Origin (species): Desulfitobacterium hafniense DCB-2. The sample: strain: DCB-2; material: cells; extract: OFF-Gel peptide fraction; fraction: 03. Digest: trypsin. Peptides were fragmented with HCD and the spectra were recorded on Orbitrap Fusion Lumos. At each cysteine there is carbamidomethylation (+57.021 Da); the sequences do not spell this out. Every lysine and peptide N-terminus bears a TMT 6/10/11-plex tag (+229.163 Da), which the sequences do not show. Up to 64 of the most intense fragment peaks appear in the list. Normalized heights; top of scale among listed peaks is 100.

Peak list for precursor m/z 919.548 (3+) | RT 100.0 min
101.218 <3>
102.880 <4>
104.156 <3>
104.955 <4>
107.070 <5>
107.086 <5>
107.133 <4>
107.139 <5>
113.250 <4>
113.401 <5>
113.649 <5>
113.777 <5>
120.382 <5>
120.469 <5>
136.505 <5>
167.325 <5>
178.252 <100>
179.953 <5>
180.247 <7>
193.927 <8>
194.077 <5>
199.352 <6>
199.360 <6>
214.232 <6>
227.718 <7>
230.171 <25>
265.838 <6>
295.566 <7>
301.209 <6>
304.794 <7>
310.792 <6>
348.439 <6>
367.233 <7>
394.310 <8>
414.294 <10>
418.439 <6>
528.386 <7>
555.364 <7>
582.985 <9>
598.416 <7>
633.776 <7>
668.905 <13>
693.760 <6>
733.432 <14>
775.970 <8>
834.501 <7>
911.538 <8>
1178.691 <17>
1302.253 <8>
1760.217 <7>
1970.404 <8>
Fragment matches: 230.171 -> tag ion, 301.209 -> b1, 414.294 -> b2, 555.364 -> y5, 598.416 -> b4, 668.905 -> b8^2+, 733.432 -> b9^2+, 911.538 -> y8, 1178.691 -> y11
Possible peptides:
#1 AIIAEHKDELPGINIEALPVR (probable)
PTMs: only the fixed ones; Formula: C119[13C]8H212N30[15N]2O35; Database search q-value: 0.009; Protein's organism: Desulfitobacterium hafniense; Neutral mass: 2755.622 Da